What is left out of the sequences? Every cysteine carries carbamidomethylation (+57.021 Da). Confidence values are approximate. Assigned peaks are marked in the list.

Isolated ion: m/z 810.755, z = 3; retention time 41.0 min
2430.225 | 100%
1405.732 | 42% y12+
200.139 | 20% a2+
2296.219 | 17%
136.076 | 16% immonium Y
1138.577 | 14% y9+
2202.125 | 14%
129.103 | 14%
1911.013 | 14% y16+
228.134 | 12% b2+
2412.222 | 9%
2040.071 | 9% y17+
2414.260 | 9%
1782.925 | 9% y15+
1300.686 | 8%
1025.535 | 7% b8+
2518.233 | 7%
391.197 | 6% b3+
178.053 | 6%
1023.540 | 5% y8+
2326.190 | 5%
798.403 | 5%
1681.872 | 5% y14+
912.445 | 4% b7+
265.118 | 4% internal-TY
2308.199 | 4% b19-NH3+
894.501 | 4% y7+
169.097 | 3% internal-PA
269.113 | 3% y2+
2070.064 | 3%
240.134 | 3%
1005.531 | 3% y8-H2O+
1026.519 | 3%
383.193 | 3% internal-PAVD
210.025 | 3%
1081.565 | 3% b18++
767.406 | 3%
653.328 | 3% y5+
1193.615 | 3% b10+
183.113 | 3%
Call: NLYEKTYLPAVDEKLRDLYS
Chance of being right: 0.99
Elemental formula: C111H172N26O35
Bond coverage: 13 of 19
Protein match: Apolipoprotein C-II (APOC2, P02655)
Species: Homo sapiens
Observed mass: 2429.243 Da
Order not shown by the fragments: N1-L2, P9-A10, K14-L15, R16-L18, Y19-S20

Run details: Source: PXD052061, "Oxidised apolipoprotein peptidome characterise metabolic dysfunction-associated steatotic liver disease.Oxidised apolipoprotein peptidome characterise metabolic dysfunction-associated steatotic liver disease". Sample source (organism): Homo sapiens. Recorded for this sample: material: serum. Measurement was carried out with no protease digestion. Recorded on Q Exactive.